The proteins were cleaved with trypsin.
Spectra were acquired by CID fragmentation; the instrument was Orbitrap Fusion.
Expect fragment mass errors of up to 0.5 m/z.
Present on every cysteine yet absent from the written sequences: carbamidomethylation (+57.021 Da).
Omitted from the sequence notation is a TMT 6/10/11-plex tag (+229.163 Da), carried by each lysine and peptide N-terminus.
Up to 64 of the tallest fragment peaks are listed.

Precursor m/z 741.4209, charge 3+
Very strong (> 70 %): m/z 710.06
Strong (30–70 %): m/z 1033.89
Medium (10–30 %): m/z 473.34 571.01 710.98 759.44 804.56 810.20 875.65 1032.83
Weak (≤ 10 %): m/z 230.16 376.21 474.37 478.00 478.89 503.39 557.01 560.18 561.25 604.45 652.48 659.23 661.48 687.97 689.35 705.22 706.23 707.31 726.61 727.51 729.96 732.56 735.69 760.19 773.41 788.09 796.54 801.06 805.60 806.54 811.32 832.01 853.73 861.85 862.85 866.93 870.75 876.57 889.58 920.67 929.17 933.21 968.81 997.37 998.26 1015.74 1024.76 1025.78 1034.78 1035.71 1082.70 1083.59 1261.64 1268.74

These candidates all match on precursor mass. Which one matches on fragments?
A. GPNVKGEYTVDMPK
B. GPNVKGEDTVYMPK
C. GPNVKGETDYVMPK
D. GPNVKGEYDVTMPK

Which one? D, GPNVKGEYDVTMPK.

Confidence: 0.99
Explained peaks: 710.06 b9²⁺; 473.34 y2; 804.56 y5; 810.20 b11²⁺; 571.01 b7²⁺; 875.65 b12²⁺; 759.44 b10²⁺; 705.22 y4; 805.60 y5 M+1; 706.23 y4 M+1; 1082.70 y7; 474.37 y2 M+1; 652.48 b8²⁺; 604.45 y3; 1083.59 y7 M+1; 376.21 y1; 1268.74 y9